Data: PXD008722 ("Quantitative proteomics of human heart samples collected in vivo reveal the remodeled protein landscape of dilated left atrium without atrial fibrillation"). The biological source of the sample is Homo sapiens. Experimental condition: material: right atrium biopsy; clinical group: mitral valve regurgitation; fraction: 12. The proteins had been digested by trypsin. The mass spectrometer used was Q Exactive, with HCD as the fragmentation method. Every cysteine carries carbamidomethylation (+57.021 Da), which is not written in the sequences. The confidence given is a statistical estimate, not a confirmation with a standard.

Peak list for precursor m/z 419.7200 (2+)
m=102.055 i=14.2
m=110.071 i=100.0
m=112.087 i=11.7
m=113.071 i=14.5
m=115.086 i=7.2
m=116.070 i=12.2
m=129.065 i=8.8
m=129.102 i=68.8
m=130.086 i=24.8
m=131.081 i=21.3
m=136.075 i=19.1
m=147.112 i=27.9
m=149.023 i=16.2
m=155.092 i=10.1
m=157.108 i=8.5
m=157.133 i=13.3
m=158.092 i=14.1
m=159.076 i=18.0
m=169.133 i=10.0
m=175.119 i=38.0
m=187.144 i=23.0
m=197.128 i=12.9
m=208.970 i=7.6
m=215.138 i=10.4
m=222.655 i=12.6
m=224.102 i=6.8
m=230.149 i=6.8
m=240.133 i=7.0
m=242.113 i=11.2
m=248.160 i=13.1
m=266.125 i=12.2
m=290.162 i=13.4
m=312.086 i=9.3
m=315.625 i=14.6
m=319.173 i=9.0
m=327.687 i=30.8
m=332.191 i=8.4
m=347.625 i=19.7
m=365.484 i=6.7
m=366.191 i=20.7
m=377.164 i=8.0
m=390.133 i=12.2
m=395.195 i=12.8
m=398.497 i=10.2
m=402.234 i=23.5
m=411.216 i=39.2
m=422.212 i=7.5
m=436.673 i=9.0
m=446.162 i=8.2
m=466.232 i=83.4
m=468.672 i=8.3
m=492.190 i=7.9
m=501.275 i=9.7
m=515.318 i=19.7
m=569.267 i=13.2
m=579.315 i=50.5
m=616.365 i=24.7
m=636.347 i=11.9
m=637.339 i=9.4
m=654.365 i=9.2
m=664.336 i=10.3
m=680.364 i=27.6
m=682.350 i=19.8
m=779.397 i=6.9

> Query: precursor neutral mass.
The m/z less the proton mass (1.00728), all multiplied by 2, is 837.425 Da.

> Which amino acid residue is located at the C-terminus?
Lysine, written K.

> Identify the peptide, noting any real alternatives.
1. ASTLAM[Oxidation]TK - very high, 99%

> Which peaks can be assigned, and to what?
* 466.232 = y4
* 129.102 = y1-H2O
* 579.315 = y5
* 147.112 = y1
* 680.364 = y6
* 130.086 = y1-NH3
* 616.365 = y6-CH4SO
* 402.234 = y4-CH4SO
* 131.081 = a2
* 515.318 = y5-CH4SO
* 159.076 = b2
* 290.162 = y5^2
* 248.160 = y2
* 395.195 = y3
* 242.113 = b3-H2O
* 230.149 = y2-H2O

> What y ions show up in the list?
y1, y2, y3, y4, y5 and y6.

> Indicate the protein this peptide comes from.
Golgin subfamily A member 3 (GOLGA3, Q08378), residues 201 to 208.